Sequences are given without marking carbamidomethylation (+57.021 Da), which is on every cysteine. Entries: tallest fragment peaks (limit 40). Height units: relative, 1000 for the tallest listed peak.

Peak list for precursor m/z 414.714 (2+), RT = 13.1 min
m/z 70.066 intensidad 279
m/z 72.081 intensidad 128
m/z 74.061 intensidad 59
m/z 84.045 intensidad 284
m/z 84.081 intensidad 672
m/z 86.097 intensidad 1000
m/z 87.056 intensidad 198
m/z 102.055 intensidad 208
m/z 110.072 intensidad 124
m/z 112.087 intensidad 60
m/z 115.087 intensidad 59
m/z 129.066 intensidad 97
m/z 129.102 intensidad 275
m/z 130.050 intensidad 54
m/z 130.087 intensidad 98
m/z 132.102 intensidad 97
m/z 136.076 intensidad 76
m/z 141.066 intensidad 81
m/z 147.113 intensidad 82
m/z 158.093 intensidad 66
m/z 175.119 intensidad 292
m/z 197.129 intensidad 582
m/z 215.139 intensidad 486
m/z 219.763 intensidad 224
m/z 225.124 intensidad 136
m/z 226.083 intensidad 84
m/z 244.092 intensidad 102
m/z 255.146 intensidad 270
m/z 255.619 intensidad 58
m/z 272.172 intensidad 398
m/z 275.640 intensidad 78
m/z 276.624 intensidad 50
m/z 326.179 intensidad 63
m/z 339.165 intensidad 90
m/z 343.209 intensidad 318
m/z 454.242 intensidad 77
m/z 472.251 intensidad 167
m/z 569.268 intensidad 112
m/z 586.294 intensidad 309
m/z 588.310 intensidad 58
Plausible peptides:
1. ELNEAPR	0.99
PTMs: none
Elemental formula: C34H57N11O13
Theoretical neutral mass: 827.4137 Da
Explained intensity: 63%
Backbone bonds with an ion: 5 of 6
Measured neutral mass: 827.413 Da
Residues the ladder does not order: E1-L2
Ion assignments: 70.066 imm. P, 84.045 imm. E-H2O, 86.097 imm. L/I, 87.056 imm. N, 102.055 a_1, 112.087 imm. R-NH3, 158.093 y_1-NH3, 175.119 y_1, 215.139 a_2, 225.124 b_2-H2O, 226.083 internal NE-H2O, 244.092 internal NE, 255.146 y_2-NH3, 272.172 y_2, 326.179 y_3-NH3, 339.165 b_3-H2O, 343.209 y_3, 454.242 y_4-H2O, 472.251 y_4, 569.268 y_5-NH3, 586.294 y_5

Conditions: The biological source of the sample is Plasmodium falciparum 3D7. Sample conditions: genotype: episomal PfRbx1-myc expression; treatment: Myc-Trap immunoprecipitation; extract: anti-Myc immunoprecipitate eluate. Enzyme used for proteolysis: trypsin. The instrument was Q Exactive HF, and the fragmentation method was HCD.